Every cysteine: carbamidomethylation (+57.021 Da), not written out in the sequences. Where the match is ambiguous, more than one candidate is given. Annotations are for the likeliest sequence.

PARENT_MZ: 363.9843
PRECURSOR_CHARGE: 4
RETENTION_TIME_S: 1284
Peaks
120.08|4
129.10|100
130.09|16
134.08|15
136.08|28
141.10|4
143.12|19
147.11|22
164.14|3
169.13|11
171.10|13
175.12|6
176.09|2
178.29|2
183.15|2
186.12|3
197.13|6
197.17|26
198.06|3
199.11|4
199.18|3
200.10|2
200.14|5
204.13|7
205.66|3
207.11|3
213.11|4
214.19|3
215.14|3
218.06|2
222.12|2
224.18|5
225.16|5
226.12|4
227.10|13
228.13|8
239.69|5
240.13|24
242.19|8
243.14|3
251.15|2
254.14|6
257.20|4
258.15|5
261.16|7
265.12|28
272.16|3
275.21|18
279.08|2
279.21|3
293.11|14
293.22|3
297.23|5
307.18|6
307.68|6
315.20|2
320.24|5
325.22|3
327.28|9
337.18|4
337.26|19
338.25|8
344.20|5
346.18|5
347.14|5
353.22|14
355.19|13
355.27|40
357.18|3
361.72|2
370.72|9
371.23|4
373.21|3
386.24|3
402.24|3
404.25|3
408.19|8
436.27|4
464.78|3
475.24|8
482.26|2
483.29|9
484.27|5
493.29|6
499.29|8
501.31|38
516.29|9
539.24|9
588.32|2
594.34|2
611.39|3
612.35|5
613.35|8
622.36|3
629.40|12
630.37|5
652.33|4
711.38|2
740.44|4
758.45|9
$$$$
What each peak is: y1-H2O 129.10; b3 355.27; y4 501.31; y1 147.11; b3-H2O 337.26; y2 275.21; y1-NH3 130.09; internal LEK-H2O 353.22; y5 629.40; b3-H2O++ 169.13; a3 327.28; y4-H2O 483.29; y6 758.45; y6-H2O++ 370.72; b3-NH3 338.25; internal LGG 228.13; b2 242.19; y9++ 493.29; b2-NH3 225.16; b2-H2O 224.18; y4-NH3 484.27; y7++ 436.27; y2-H2O 257.20; y6-H2O 740.44; internal LEK 371.23; y5-H2O 611.39; y8++ 464.78; a2 214.19; y3 404.25; internal GGLE 357.18; y3-H2O 386.24; y4++ 251.15; y5++ 315.20
Proposed sequence: KLILGGLEKPEKK, 99%
PTMs: none; Elemental formula: C67H121N17O18; Monoisotopic mass: 1451.9076 Da; Precursor error: +0.4 ppm; Explained intensity: 49%; Bond coverage: 11 of 12; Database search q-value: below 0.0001; Protein: Microsomal triglyceride transfer protein large subunit (Mttp, O08601); Position in protein: 455-467

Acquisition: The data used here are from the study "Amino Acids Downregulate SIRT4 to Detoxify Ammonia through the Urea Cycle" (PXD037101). The origin of the sample is Mus musculus. Protein digestion was performed with trypsin. Instrument used: Orbitrap Fusion Lumos. Fragmentation used: HCD.